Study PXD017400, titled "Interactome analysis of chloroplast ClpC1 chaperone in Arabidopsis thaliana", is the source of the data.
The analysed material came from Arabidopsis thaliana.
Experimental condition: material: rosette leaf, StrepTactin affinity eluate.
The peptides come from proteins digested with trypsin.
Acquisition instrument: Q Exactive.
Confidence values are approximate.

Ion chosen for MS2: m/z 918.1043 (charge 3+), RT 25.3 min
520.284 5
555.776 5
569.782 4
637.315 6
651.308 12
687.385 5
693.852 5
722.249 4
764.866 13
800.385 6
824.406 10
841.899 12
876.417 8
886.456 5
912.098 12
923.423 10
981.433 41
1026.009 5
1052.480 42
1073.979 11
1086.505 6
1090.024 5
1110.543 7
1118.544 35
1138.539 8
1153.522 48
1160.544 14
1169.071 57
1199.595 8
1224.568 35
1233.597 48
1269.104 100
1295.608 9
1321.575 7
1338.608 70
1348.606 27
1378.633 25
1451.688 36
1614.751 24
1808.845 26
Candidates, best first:
* SQAETGEIKGHYLNATAGTC[+71.0371]EEMIK - 0.35
* SQAETGEIKGHYLNATAGTC[+71.0371]EEMLK - 0.35
The I/L forms fit the peaks equally well.
Marked peaks (top candidate): 520.284 y4, 569.782 b11 2+, 651.308 b12 2+, 764.866 b14 2+, 800.385 b15 2+, 841.899 b16-H2O 2+, 876.417 y15 2+, 912.098 p-H2O 3+, 981.433 y8, 1052.480 y9, 1090.024 y19 2+, 1118.544 y20 2+, 1138.539 b11, 1153.522 y10, 1160.544 y21-NH3 2+, 1169.071 y21 2+, 1224.568 y11, 1233.597 y22 2+, 1269.104 y23 2+, 1321.575 y12-NH3, 1338.608 y12, 1451.688 y13, 1614.751 y14, 1808.845 y16